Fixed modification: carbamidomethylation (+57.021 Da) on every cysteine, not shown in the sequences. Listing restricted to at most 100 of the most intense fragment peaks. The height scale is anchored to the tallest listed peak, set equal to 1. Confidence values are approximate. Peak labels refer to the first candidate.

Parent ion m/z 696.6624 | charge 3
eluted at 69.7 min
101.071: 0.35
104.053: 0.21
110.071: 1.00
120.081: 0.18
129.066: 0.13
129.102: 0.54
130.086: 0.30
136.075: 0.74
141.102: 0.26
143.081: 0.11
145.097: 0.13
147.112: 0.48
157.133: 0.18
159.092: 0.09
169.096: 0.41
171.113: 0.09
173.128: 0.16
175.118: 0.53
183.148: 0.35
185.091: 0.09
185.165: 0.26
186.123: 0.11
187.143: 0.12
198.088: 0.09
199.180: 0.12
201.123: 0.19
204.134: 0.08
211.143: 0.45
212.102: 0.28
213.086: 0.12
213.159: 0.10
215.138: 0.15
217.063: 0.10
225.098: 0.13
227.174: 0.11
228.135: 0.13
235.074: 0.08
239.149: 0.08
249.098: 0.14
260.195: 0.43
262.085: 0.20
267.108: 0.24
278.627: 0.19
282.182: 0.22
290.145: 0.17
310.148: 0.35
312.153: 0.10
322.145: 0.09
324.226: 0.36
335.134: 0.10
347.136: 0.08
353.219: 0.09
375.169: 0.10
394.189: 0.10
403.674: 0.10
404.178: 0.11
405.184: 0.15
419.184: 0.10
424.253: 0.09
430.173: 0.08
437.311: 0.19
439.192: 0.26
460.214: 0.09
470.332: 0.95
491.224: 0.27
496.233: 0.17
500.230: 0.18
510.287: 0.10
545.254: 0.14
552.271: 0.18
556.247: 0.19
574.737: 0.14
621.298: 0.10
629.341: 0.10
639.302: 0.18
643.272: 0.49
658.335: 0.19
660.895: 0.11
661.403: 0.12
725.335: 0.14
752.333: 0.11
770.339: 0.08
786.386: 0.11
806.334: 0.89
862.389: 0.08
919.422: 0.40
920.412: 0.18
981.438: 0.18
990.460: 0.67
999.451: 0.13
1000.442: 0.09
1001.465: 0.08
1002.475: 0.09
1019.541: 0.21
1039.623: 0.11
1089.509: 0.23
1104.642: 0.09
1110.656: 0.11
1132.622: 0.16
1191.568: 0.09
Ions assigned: 175.118 [y1 +R] | 290.145 [y2 +D] | 419.184 [y3 +E] | 556.247 [y4 +H] | 278.627 [y4^2+] | 643.272 [y5 +S] | 322.145 [y5^2+] | 806.334 [y6 +Y] | 403.674 [y6^2+] | 919.422 [y7 +I] | 460.214 [y7^2+] | 990.460 [y8 +A] | 1089.509 [y9 +V] | 725.335 [y12^2+ +MQT] | 310.148 [b3 +TAH] | 439.192 [b4 +E] | 552.271 [b5 +L] | 639.302 [b6 +S] | 770.339 [b7 +M] | 999.451 [b9 +QT] | 500.230 [b9^2+] | 621.298 [b6-18] | 752.333 [b7-18] | 981.438 [b9-18] | 491.224 [b9-18^2+] | 145.097 [a2] | 347.136 [SMQ internal] | 101.071 [Q immonium] | 104.053 [M immonium] | 110.071 [H immonium] | 136.075 [Y immonium]
Sequence: TAHELSMQTVAIYSHEDR (99%)
Modifications: none | Molecular formula: C88H138N26O31S | Share of listed intensity explained: 42% | Cleavages seen: 14 of 17 | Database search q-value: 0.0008 | Measured neutral mass: 2086.965 Da

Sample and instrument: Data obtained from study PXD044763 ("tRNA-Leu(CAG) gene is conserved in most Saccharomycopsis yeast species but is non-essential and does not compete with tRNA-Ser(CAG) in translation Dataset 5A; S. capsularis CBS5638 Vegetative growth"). Sample origin: Saccharomycopsis capsularis. The sample: strain: CBS5638; material: cells; time: 3 days (vegetative growth); medium: YPD agar. Digested with trypsin. How were the spectra acquired? On Q Exactive, using HCD.